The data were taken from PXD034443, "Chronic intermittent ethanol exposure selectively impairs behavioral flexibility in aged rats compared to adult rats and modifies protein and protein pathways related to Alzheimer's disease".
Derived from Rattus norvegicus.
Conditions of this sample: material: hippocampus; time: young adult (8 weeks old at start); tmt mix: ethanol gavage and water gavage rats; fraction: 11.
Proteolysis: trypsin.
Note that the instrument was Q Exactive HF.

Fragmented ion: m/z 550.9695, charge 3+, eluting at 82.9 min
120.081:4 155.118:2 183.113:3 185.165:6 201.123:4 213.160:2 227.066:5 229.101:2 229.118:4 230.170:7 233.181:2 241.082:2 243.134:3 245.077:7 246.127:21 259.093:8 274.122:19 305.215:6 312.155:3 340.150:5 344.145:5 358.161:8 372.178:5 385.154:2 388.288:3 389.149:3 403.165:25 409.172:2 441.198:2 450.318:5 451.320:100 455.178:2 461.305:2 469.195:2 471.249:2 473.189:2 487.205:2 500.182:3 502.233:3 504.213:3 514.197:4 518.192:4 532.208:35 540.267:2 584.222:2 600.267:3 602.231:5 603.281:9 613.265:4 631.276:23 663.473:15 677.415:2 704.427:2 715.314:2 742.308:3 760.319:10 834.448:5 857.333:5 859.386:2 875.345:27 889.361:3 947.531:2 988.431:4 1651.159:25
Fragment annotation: 451.320 [y1] | 532.208 [b4] | 875.345 [b7] | 403.165 [b3] | 631.276 [b5] | 246.127 [a2] | 274.122 [b2] | 663.473 [y3] | 760.319 [b6] | 603.281 [a5] | 358.161 [int(EEV)] | 259.093 [int(EE)] | 245.077 [int(ED)] | 185.165 [int(IV-CO)] | 305.215 [whole tag] | 372.178 [int(LEE)] | 857.333 [b7-H2O] | 227.066 [int(ED-H2O)] | 344.145 [int(VED)] | 340.150 [int(EEV-H2O)] | 613.265 [b5-H2O] | 229.118 [int(EV)] | 514.197 [b4-H2O] | 201.123 [int(EV-CO)] | 988.431 [b8] | 742.308 [b6-H2O] | 504.213 [a4] | 243.134 [int(LE)] | 385.154 [b3-H2O] | 471.249 [int(LEEV)] | 473.189 [int(EVED)] | 241.082 [int(EE-H2O)] | 213.160 [int(IV)] | 487.205 [int(EEVE)]
Best candidate: C(+57.02)LEEVEDLIVK(+304.21)
Probability: 99%
Other possibilities: n/a
Chemical formula: C66[13C]7H124N14[15N]2O24S | Mass error: -0.2 ppm | Explained intensity: 78% | Cleavages seen: 8 of 10 | Protein match: 4-aminobutyrate aminotransferase, mitochondrial (Abat, P50554) | Species: Rattus norvegicus | Observed mass: 1649.887 Da | Order taken from the database: C1-L2, I9-V10